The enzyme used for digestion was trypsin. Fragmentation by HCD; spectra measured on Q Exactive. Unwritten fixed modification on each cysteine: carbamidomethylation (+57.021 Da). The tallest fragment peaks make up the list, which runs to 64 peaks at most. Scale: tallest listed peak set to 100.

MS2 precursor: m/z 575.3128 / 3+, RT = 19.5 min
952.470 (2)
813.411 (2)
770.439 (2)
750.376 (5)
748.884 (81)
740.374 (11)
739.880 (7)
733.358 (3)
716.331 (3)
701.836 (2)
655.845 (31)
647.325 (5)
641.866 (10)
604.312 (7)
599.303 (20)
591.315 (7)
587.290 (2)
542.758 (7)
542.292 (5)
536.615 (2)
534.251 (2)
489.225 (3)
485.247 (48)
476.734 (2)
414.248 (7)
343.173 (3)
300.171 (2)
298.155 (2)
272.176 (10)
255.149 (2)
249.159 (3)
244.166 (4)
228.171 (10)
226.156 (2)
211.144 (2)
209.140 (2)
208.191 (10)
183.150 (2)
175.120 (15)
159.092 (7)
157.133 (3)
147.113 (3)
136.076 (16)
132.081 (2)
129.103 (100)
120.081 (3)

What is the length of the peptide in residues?
It contains 14 residues.

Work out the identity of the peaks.
y1 = 175.120; y5 = 604.312; y6 = 733.358; y8++ = 485.247; y9++ = 542.758; y10++ = 599.303; y11++ = 655.845; y12++ = 748.884; y13+++ = 542.292; b2 = 228.171; b3 = 414.248; y5-NH3 = 587.290; y6-NH3 = 716.331; y8-NH3++ = 476.734; y9-NH3++ = 534.251; y11-NH3++ = 647.325; y12-H2O++ = 739.880; y12-NH3++ = 740.374; b2-NH3 = 211.144; internal WI-CO = 272.176; internal WI = 300.171; immonium W = 159.092

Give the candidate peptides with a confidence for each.
VKWILDHVEGSRER
Probability: 99%
Next best: n/a